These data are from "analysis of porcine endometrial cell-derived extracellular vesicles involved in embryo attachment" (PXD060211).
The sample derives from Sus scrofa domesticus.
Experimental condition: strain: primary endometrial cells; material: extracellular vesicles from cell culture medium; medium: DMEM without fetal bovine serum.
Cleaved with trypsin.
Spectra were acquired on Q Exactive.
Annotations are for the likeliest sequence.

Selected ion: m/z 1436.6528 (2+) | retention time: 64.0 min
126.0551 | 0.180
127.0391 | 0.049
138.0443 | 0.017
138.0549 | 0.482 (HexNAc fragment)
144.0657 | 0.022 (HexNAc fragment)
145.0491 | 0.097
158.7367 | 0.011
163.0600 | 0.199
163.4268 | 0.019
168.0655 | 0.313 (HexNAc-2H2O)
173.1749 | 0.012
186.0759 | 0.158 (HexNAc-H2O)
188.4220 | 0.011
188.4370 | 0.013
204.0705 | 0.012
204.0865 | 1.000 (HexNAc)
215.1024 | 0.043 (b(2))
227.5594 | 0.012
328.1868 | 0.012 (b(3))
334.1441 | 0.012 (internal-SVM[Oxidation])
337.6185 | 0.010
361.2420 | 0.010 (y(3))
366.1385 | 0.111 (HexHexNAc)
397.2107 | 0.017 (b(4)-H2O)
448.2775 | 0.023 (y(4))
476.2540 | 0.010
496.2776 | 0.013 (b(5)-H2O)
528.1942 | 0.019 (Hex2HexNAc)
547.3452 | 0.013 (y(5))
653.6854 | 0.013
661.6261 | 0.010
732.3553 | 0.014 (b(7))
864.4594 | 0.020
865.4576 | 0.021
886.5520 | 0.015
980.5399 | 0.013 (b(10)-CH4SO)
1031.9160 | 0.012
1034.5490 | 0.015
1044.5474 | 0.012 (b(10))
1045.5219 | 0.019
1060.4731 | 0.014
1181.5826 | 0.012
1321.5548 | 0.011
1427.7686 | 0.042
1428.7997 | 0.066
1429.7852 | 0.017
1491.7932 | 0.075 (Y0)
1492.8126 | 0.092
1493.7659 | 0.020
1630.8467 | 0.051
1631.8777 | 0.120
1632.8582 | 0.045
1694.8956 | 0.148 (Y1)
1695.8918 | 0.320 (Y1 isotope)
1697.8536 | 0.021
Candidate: DVLSVM[Oxidation]AVN[Glycan:HexNAc2Hex6]VSTLK with an M+2 precursor
Reliability: 90%
Modifications: oxidation on M6 and an N-glycan of composition HexNAc2Hex6 on N9; Chemical formula: C116H200N18O62S; Monoisotopic mass: 2869.2771 Da; Matched intensity: 69%; Bonds covered: 6 of 13; Observed mass: 2871.291 Da (M+2 peak); Order not shown by the fragments: D1-V2, S4-A7, V8-N9, T12-K14